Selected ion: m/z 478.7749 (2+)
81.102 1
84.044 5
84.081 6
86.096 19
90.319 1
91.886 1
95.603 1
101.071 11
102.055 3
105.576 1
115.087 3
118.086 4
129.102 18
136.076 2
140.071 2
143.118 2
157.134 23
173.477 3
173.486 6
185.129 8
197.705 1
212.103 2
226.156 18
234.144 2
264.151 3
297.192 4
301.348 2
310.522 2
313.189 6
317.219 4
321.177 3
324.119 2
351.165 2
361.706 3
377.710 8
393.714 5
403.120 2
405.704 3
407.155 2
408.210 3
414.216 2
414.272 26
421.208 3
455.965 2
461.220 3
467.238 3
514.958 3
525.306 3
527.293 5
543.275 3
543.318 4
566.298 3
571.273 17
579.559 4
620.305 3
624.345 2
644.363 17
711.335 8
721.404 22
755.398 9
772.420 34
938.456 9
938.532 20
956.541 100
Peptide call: ALQTEPKAV
Confidence: firm, 99%
Competing matches: none close
Mods: none; Molecular formula: C42H73N11O14; Calculated mass: 955.5338 Da; Precursor mass error: +1.5 ppm; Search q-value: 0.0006; Source protein: C2 domain-containing protein 3 (C2CD3, Q4AC94); Position in protein: 80-88; Observed mass: 955.535 Da; Residues whose order the peaks leave open: A1-L2, K7-A8
Peak annotations: 84.044 (Imm-E-18), 84.081 (Imm-K-17), 86.096 (Imm-L/I), 101.071 (Imm-Q), 102.055 (Imm-E), 118.086 (y1), 157.134 (a2), 185.129 (b2), 297.192 (internal PKA), 313.189 (b3), 317.219 (y3), 377.710 (y7-18^2), 414.272 (y4), 525.306 (y5-18), 543.275 (b5), 543.318 (y5), 644.363 (y6), 755.398 (y7-17), 772.420 (y7), 956.541 (parent)

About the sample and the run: Biological source: Homo sapiens. Sample details: run type: fraction series; strain: SK-N-MC expressing HLA-A*02:01; material: cells; health: Ewing sarcoma; treatment: untreated; extract: HLA class I peptides (bb7.2 immunoprecipitation); fraction: 10. The peptides were not produced by a protease digestion step. Instrument | Orbitrap Fusion.